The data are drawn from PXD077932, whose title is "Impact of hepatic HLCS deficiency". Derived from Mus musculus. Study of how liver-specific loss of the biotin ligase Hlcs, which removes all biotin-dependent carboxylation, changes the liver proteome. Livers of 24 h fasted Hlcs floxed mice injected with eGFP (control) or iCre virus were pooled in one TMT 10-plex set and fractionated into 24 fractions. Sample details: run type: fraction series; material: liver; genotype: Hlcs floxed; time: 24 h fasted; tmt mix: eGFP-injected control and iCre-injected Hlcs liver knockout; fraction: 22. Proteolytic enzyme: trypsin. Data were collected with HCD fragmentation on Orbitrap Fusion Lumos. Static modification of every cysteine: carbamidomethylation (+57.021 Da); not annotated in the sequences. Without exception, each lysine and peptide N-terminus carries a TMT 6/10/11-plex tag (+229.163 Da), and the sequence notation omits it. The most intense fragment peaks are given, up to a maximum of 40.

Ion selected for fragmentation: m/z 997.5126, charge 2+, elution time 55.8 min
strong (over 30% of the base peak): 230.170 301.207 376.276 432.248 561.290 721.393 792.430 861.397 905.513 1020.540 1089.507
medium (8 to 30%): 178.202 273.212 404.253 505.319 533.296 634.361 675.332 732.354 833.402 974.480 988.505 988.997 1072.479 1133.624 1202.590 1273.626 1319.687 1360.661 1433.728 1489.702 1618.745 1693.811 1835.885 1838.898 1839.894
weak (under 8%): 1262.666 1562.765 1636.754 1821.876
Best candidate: AMENGEIDLASEEK
Probability correct: 99%
Formula: C78[13C]8H142N18[15N]2O31S; Calculated monoisotopic mass: 1993.0080 Da; Error: +1.3 ppm; Share of listed intensity explained: 90%; Backbone bonds with an ion: 13 of 13; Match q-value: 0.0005; Organism: Mus musculus; Observed mass: 1993.011 Da
Explained peaks: 230.17 cleaved tag | 1089.51 b8 | 861.40 b6 | 905.51 y6 | 376.28 y1 | 301.21 b1 | 561.29 b3 | 721.39 y4 | 792.43 y5 | 1020.54 y7 | 432.25 b2 | 1202.59 b9 | 1273.63 b10 | 505.32 y2 | 974.48 b7 | 675.33 b4 | 833.40 a6 | 273.21 a1 | 1133.62 y8 | 989.00 precursor-17^2+ | 533.30 a3 | 1319.69 y10 | 732.35 b5 | 1433.73 y11 | 988.51 precursor-18^2+ | 1693.81 y13 | 634.36 y3 | 404.25 a2 | 1618.75 b13 | 1360.66 b11 | 1489.70 b12 | 1072.48 b8-17 | 1262.67 y9 | 1562.77 y12